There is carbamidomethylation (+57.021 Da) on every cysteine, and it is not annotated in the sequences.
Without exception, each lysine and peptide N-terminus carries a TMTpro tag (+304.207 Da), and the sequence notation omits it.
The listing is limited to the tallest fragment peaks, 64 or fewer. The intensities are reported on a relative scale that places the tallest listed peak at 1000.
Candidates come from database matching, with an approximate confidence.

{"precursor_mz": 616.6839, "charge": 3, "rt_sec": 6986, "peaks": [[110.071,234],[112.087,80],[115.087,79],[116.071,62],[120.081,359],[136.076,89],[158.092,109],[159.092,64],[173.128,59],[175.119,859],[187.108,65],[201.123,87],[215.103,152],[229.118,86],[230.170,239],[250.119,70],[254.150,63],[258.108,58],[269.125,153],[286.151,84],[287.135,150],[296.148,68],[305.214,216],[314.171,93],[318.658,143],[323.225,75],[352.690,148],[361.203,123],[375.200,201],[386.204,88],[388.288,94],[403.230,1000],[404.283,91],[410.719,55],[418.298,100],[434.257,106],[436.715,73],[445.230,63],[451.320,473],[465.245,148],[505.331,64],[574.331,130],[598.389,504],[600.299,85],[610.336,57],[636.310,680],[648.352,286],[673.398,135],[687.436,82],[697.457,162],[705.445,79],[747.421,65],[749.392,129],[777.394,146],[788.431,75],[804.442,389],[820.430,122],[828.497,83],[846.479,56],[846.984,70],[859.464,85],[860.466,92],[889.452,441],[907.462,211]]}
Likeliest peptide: CGNIASIMVFK, probability 0.99
Modified residues: only the fixed ones | Molecular formula: C70[13C]14H140N16[15N]4O21S2 | Matched intensity: 34% | Bonds covered: 9 of 10 | Protein: Serine/threonine-protein phosphatase 6 catalytic subunit (PPP6C, O00743) | Organism: Homo sapiens | Precursor neutral mass: 1847.030 Da
Fragment ions: 120.081: imm F | 305.214: intact tag | 386.204: int(NIAS) | 451.320: y1 | 465.245: b1 | 598.389: y2 | 636.310: b3 | 697.457: y3 | 749.392: b4 | 820.430: b5 | 828.497: y4 | 889.452: b6-H2O | 907.462: b6

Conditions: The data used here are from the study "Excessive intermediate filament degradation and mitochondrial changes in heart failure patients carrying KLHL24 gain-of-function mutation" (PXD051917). Material from Homo sapiens was analysed. Cardiomyocytes were lysed in SDS, reduced, alkylated, digested with trypsin, labelled with TMTpro, pooled and split into 20 high-pH fractions. FFPE heart tissue was digested label-free. Both were run on nanoLC C18 with Orbitrap Exploris 480 DDA. Enzyme used for proteolysis: trypsin. Setup: Orbitrap Exploris 480, HCD.